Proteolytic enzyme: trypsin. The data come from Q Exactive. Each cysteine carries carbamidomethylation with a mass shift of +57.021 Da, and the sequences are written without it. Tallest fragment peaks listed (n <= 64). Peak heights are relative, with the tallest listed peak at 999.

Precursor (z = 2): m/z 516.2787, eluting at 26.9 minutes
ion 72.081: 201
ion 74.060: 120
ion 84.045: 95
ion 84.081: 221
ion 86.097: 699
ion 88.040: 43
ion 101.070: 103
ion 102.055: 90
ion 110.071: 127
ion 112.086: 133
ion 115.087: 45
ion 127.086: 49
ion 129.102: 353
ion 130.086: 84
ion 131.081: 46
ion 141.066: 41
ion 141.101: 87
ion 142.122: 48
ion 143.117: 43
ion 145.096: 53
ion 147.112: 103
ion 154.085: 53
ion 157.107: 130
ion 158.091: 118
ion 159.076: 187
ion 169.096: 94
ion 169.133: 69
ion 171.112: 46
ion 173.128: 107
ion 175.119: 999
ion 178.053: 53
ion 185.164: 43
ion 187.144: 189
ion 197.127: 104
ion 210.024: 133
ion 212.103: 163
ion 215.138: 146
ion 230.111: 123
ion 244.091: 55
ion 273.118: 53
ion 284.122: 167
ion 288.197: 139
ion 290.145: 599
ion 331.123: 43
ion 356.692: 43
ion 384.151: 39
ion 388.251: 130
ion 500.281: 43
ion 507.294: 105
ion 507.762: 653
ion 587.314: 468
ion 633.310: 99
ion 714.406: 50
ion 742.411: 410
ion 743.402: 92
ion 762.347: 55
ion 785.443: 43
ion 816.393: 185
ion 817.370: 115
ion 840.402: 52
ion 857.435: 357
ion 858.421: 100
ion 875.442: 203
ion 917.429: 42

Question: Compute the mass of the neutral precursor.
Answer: 1030.543 Da, from (m/z − 1.00728) × 2.

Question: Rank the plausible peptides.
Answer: RLETLEDR
Match confidence: very strong

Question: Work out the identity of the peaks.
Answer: 74.060: immonium T, 84.045: immonium E-H2O, 86.097: immonium L/I, 88.040: immonium D, 102.055: immonium E, 112.086: immonium R-NH3, 157.107: y1-H2O, 158.091: y1-NH3, 175.119: y1, 187.144: TL-CO internal, 197.127: TL-H2O internal, 215.138: TL internal, 273.118: y2-NH3, 290.145: y2, 500.281: b4, 507.762: prec-NH3 2+, 742.411: b6, 840.402: b7-NH3, 857.435: b7, 858.421: y7-NH3, 875.442: y7

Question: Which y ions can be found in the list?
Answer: y1, y2 and y7.

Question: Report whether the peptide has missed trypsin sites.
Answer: Missed cleavage count: 1; located after R1.

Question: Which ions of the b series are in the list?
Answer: b4, b6 and b7.

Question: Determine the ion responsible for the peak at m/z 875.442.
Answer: m/z 875.442 is due to y7, that is, the last 7 residues (LETLEDR), charge 1+.